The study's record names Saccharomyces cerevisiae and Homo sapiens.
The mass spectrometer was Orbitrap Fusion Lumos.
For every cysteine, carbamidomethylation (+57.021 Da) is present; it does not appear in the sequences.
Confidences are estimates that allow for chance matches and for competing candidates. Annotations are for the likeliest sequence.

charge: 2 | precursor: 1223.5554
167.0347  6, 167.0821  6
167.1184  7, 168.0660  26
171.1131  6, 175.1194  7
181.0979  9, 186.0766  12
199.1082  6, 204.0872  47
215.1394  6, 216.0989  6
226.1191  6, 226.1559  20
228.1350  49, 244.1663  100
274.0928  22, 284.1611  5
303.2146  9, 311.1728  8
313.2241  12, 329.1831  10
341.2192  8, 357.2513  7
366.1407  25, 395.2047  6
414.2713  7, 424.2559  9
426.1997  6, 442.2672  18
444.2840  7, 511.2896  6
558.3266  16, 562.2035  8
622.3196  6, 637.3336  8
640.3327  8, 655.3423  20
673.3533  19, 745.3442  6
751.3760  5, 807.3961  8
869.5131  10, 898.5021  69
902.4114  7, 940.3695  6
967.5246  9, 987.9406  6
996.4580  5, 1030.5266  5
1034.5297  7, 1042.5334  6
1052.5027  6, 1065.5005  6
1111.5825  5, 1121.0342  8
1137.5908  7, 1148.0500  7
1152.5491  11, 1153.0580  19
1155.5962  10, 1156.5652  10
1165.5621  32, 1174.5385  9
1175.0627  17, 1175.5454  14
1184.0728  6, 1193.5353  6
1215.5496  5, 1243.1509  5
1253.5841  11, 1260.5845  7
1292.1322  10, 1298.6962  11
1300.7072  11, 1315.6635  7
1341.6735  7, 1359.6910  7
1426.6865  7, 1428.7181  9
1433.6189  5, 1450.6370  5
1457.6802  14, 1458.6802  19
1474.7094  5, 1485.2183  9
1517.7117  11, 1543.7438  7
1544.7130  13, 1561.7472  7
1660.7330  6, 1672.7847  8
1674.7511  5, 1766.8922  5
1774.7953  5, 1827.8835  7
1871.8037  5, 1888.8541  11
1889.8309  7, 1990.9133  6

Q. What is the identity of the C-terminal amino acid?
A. Residue: lysine (K).

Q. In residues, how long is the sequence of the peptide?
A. Peptide length = 23 residues.

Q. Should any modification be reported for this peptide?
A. Yes, this peptide has phosphorylation on S15.

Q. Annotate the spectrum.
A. 171.11 GL internal | 215.14 LT internal | 226.16 y(2)-H2O | 228.14 b(3) | 244.17 y(2) | 313.22 a(4) | 341.22 b(4) | 357.25 y(3) | 414.27 a(5) | 424.26 b(5)-H2O | 442.27 b(5) | 444.28 y(4) | 511.29 b(6)-H2O | 558.33 y(5) | 640.33 b(7)-H2O | 655.34 y(6)-H2O | 673.35 y(6) | 898.50 y(8) | 902.41 b(9) | 967.52 y(9)-H3PO4 | 1065.50 y(9) | 1155.60 y(11)-H3PO4 | 1193.54 b(12) | 1253.58 y(11) | 1359.69 y(13)-H3PO4 | 1450.64 b(15)-H3PO4 | 1457.68 y(13) | 1458.68 y(13) isotope | 1544.71 y(14) | 1561.75 y(15)-H3PO4

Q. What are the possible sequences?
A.
- GGLLTSEEDSGFSTS[Phospho]PKDNSLPK [confident, 98%]

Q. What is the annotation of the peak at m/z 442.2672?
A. m/z 442.2672 is labelled b(5), which refers to the first 5 residues (GGLLT), charge 1+.